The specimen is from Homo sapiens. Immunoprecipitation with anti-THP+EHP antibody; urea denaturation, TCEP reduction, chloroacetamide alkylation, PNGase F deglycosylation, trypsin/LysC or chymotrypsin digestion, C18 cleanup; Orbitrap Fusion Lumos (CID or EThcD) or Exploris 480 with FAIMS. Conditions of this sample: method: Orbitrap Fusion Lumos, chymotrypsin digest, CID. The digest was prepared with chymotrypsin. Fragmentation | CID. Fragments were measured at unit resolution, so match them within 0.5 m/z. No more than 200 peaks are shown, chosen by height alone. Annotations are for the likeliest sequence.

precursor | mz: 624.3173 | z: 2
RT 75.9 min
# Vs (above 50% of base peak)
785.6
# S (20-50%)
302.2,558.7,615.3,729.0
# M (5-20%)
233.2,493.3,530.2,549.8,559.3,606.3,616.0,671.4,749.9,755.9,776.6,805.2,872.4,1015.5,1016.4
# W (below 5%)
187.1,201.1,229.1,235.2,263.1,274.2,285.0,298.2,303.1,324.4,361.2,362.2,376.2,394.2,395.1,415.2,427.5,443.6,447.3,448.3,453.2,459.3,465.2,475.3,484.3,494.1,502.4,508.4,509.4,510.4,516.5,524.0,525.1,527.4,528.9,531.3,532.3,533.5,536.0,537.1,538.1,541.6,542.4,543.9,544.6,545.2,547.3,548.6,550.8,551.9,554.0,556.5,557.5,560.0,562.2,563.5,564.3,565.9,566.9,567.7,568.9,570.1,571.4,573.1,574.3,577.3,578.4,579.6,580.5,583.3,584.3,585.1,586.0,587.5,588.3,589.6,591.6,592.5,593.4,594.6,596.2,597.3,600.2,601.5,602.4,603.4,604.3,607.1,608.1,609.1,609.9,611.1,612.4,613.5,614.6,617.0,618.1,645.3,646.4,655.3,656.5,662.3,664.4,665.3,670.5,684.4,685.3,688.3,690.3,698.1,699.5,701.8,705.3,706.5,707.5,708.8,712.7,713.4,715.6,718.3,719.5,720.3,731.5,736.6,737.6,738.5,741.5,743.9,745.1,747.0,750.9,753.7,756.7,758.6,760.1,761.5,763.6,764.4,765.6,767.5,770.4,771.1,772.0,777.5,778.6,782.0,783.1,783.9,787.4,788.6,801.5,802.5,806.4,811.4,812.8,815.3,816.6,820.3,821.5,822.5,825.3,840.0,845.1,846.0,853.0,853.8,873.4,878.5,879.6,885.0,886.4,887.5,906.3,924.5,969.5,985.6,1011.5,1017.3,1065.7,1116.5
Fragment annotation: 233.2 [y2 +TL], 530.2 [y5 +PAE], 645.3 [y6 +D], 801.5 [y7 +R], 872.4 [y8 +A], 985.6 [y9 +I], 493.3 [y9++], 263.1 [b2 +DF], 376.2 [b3 +I], 603.4 [b5 +AR], 302.2 [b5++], 718.3 [b6 +D], 886.4 [b8 +PA], 1015.5 [b9 +E], 558.7 [b10++ +T], 415.2 [y4-H2O], 549.8 [b10-H2O++], 787.4 [a7], 615.3 [precursor-H2O++], 531.3 [y5 iso1], 604.3 [b5 iso1], 646.4 [y6 iso1], 719.5 [b6 iso1], 802.5 [y7 iso1], 873.4 [y8 iso1], 887.5 [b8 iso1], 1016.4 [b9 iso1]
Assignment: DFIARDPAETL (prob. 0.99)
Mods: none | Monoisotopic mass: 1246.6194 Da | Precursor mass error: +0.5 ppm | Matched intensity: 27% | Protein: Deaminated glutathione amidase (NIT1, Q86X76) | Observed mass: 1246.620 Da